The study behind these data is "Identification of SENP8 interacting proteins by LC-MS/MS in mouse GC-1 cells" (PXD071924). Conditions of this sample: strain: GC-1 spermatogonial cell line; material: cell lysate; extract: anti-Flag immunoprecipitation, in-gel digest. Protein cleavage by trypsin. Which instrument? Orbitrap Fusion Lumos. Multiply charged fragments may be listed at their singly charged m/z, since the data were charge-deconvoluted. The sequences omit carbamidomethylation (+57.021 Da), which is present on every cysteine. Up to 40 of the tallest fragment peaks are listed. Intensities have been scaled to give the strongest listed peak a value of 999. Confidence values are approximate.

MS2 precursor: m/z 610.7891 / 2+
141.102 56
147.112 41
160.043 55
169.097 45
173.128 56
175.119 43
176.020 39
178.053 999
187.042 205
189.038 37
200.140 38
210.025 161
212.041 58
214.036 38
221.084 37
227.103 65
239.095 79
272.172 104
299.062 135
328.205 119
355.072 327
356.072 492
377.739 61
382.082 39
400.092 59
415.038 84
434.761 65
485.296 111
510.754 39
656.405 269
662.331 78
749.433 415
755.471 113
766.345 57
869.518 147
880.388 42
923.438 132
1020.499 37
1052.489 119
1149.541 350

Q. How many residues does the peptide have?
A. Number of residues: 10.

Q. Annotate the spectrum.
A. 147.112 (y1 +K) | 662.331 (y5) | 923.438 (y7 +NF) | 1052.489 (y8 +E) | 1149.541 (y9 +P) | 169.097 (b2 +AP) | 141.102 (a2)

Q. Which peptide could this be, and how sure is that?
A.
1. APENFSQNWK, probability 99%

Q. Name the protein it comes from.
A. RNA exonuclease 4 (Rexo4, Q6PAQ4), residues 76 to 85.